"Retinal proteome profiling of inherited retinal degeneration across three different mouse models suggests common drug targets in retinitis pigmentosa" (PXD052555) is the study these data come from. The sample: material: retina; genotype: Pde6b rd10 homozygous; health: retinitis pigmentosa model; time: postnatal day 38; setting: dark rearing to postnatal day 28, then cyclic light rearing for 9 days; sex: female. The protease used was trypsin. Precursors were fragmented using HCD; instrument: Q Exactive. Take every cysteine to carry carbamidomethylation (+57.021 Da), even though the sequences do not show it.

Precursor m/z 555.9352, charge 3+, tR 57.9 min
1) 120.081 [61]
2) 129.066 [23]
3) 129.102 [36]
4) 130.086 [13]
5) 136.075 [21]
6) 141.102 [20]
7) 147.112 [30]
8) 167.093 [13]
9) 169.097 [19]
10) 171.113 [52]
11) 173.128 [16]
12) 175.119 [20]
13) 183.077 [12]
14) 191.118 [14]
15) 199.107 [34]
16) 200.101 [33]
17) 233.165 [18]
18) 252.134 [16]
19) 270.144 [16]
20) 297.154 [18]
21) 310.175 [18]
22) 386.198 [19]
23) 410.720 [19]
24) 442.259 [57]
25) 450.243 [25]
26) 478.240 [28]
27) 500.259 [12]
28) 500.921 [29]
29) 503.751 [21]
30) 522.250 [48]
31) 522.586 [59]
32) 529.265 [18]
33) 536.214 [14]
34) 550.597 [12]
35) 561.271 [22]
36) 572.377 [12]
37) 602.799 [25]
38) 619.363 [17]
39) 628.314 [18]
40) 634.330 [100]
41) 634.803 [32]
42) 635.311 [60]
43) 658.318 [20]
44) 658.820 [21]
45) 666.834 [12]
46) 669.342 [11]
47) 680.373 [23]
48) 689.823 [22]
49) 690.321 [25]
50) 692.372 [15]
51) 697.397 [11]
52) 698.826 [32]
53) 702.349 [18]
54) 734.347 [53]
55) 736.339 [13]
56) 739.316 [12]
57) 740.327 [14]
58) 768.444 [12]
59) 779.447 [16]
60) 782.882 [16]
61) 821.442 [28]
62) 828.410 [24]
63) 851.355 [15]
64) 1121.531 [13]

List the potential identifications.
TPAQFDADELRGAM[+15.9949]K
How sure: almost certain

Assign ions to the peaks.
imm F 120.081
y1-H2O+ 129.102
y1-NH3+ 130.086
y1+ 147.112
a2+ 171.113
b2+ 199.107
b3-H2O+ 252.134
b3+ 270.144
PAQ internal 297.154
y7++ 410.720
y9++ 503.751
y14+++ 522.250
y14+++ isotope 522.586
y10-CH4SO++ 529.265
y10++ 561.271
y11-CH4SO++ 602.799
y11++ 634.803
y12-CH4SO++ 666.834
y12-H2O++ 689.823
y12-NH3++ 690.321
y12++ 698.826
y13-CH4SO++ 702.349
y13++ 734.347
y14++ 782.882
y10+ 1121.531